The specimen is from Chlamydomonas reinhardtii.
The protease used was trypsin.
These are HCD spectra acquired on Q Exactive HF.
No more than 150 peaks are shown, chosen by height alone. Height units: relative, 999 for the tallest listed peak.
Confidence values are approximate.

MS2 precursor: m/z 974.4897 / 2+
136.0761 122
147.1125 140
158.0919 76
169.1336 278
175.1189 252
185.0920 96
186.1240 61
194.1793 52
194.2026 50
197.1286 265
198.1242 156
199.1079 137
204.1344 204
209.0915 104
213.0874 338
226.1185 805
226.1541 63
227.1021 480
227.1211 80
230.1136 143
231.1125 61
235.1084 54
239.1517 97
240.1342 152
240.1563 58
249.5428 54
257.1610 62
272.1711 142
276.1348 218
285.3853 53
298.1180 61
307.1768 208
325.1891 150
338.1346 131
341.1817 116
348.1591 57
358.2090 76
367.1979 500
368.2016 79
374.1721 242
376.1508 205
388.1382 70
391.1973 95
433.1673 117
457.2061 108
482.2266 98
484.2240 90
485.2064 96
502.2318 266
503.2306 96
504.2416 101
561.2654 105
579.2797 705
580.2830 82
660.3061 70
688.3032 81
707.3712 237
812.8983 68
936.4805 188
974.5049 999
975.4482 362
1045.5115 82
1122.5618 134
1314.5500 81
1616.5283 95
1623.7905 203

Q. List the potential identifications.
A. {"VPQPEFQWTQKPDYGK": "99%"}

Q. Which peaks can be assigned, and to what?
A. 579.2797 y5+ | 367.1979 y3+ | 169.1336 a2+ | 502.2318 internal QPEF | 197.1286 b2+ | 374.1721 internal PEF | 707.3712 y6+ | 307.1768 b3-H2O+ | 376.1508 internal PDY | 204.1344 y2+ | 1623.7905 y13+ | 936.4805 y8+ | 325.1891 b3+ | 147.1125 y1+ | 1122.5618 y9+ | 136.0761 imm Y | 341.1817 internal KPD | 561.2654 y5-H2O+ | 482.2266 y4+ | 503.2306 internal QPEF isotope | 580.2830 y5+ isotope | 368.2016 y3+ isotope | 358.2090 internal TQK | 186.1240 y2-H2O+

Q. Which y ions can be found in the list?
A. y1, y2, y3, y4, y5, y6, y8, y9 and y13.